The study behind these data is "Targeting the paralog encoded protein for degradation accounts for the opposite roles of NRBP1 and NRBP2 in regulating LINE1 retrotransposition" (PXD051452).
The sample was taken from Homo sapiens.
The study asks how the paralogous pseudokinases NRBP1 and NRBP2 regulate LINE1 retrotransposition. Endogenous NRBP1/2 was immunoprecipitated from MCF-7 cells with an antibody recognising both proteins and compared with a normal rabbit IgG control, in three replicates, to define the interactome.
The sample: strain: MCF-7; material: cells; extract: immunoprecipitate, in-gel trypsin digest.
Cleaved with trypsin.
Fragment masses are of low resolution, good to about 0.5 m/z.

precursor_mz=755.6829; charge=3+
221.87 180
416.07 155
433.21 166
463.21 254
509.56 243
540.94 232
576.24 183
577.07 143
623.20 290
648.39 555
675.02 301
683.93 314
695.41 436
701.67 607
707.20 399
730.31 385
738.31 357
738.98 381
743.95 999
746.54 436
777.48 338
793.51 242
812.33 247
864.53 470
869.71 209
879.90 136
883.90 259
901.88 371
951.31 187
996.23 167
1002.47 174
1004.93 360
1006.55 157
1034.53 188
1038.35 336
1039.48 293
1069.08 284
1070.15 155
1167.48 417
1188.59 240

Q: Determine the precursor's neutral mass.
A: The value is 2264.027 Da, the product of (m/z − 1.00728) and 3.

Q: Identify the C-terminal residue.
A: Arginine (R).

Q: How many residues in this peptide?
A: The peptide has 21 residues.

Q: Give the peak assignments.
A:
- y4, 463.21
- y5, 576.24
- y7, 777.48
- y8, 864.53
- y9, 951.31
- y10, 1038.35
- y11, 1167.48
- y12^2, 648.39
- y19^2, 1004.93
- y20^2, 1069.08
- b7, 812.33
- b13^2, 701.67
- b17^2, 901.88
- b19^2, 1002.47
- b10-H2O^2, 540.94

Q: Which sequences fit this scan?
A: KENHSSEGTKESSSNSLSNSR
How sure: 0.99